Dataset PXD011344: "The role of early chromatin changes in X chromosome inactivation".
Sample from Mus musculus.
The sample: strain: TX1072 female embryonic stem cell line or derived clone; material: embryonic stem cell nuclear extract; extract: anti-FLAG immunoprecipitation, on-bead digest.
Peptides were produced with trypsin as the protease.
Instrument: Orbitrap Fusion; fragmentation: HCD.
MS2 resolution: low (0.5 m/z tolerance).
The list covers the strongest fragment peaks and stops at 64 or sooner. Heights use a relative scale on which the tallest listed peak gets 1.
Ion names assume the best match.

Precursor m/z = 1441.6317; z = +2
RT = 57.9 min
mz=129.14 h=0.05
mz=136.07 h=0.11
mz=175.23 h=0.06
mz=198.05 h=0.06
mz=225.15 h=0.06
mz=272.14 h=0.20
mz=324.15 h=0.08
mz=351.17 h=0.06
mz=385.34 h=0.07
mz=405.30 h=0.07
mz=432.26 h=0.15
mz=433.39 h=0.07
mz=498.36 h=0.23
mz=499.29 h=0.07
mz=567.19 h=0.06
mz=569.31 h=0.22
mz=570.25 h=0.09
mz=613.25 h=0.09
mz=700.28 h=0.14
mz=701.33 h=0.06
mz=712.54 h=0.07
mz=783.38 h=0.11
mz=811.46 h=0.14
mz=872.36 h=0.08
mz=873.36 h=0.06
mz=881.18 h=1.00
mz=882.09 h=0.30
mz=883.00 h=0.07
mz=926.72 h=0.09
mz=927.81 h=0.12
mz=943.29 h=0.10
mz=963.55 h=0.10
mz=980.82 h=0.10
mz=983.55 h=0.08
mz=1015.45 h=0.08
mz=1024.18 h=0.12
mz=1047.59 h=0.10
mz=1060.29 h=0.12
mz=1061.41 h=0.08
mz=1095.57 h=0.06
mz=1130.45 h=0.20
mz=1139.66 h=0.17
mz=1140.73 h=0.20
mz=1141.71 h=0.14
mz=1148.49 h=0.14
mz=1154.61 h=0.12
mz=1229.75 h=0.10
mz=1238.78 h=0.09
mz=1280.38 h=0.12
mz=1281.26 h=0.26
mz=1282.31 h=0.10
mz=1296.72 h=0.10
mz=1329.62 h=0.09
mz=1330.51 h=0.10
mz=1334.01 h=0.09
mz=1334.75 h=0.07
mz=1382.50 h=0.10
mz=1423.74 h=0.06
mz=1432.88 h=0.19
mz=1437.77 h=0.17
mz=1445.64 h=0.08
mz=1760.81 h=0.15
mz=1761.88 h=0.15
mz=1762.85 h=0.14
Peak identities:
175.23	y1+ +R
272.14	y2+ +P
385.34	y3+ +L
498.36	y4+ +L
613.25	y5+ +D
712.54	y6+ +V
811.46	y7+ +V
926.72	y8+ +D
1154.61	y11+ +GGN
1437.77	y14+ +PGE
1329.62	y26++
225.15	b2+ +HS
700.28	b7+
1015.45	b10+ +EGE
1130.45	b11+ +D
1445.64	b14+ +GEE
1140.73	y22-H2O++
567.19	b6-H2O+
1432.88	precursor-H2O++
499.29	y4+ M+1
701.33	b7+ M+1
Shortlist: {"HSTSATDEGEDGEEPGEGGNDVVDLLPR": "99%"}
Modified residues: none; Molecular formula: C116H180N34O52; Theoretical neutral mass: 2881.2486 Da; Error: +0.1 ppm; Bonds covered: 14 of 27; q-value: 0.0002; Observed mass: 2881.249 Da